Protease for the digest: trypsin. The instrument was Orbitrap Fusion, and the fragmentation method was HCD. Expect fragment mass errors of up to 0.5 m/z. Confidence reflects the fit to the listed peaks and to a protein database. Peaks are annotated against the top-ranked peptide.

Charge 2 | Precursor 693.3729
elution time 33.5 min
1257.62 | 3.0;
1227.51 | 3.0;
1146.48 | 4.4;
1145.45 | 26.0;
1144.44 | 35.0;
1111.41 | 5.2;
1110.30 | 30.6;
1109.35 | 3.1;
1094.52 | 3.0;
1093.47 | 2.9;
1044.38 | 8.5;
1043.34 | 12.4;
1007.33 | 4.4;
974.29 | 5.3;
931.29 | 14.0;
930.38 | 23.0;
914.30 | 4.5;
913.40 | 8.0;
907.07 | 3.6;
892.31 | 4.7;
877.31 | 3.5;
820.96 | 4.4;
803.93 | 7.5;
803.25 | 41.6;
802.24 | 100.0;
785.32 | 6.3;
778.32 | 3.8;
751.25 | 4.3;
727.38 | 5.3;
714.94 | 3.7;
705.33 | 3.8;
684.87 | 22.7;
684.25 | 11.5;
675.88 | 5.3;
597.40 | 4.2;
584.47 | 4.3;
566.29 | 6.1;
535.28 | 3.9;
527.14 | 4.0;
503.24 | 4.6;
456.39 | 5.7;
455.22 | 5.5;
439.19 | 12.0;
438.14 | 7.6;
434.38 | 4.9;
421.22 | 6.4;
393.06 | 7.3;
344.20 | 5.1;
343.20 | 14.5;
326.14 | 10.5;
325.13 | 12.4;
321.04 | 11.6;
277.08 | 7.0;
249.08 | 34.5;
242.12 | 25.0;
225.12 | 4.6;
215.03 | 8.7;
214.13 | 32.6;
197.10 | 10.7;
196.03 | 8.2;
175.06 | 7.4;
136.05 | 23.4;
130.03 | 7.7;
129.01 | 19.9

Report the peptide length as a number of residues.
The peptide has 13 residues.

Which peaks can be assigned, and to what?
y1	175.06
a2	214.13
b2-NH3	225.12
b2	242.12
b3-H2O	325.13
b3	343.20
b4-H2O	438.14
b4-NH3	439.19
y5	503.24
b5-H2O	566.29
precursor-H2O^2	684.25
y7	705.33
y8-NH3	785.32
y8	802.24
y8 iso1	803.25
y9-NH3	913.40
y9-NH3 iso1	914.30
y9	930.38
y9 iso1	931.29
b10-H2O	1007.33
y10	1043.34
y10 iso1	1044.38
y11	1144.44
y11 iso1	1145.45
y12	1257.62

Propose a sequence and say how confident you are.
1. QITLQPTTAAGER: confident, 99%

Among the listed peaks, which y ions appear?
y1, y5, y7, y8, y9, y10, y11 and y12.